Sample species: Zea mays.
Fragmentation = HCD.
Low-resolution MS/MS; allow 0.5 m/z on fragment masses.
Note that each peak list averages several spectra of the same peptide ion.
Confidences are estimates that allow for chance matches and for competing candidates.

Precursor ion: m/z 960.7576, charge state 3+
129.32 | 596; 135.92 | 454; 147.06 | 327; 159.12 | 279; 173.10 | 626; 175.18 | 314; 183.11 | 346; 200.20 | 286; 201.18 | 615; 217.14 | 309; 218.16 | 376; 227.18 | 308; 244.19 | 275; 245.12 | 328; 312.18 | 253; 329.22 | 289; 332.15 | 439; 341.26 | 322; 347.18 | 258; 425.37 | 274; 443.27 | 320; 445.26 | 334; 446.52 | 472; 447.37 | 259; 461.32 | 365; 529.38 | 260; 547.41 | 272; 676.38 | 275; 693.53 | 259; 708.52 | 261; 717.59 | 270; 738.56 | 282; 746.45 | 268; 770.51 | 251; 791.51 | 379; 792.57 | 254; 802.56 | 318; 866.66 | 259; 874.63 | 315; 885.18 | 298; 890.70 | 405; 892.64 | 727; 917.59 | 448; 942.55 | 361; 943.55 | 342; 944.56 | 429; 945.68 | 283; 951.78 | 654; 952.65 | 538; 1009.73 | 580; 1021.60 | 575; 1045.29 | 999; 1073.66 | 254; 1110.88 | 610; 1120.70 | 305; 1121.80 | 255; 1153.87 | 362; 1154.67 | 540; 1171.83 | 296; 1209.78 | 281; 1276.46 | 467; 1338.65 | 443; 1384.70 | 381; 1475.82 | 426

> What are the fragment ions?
[(147.06, "y1"), (218.16, "y2"), (347.18, "y3"), (446.52, "y4"), (547.41, "y5"), (676.38, "y6"), (791.51, "y7"), (890.70, "y8"), (1021.60, "y9"), (1120.70, "y10"), (1338.65, "y12"), (1475.82, "y13"), (738.56, "y13++"), (1009.73, "y18++"), (1045.29, "y19++"), (1110.88, "y20++"), (1153.87, "y21++"), (201.18, "b2"), (445.26, "b4"), (200.20, "y2-H2O"), (329.22, "y3-H2O"), (529.38, "y5-H2O"), (312.18, "b3-H2O"), (173.10, "a2"), (1276.46, "y23++ or b12"), (1121.80, "y10 M+1")]

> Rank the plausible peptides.
ISEDESMADANIEHSMVMVDETVEAK, secure

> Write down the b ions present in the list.
b2 and b4.

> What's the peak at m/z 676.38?
Peak m/z 676.38 -> y6: the last 6 residues (ETVEAK), charge 1+.

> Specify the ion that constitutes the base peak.
The signal at m/z 1045.29 corresponds to y19++, namely the last 19 residues (ADANIEHSMVMVDETVEAK), charge 2+.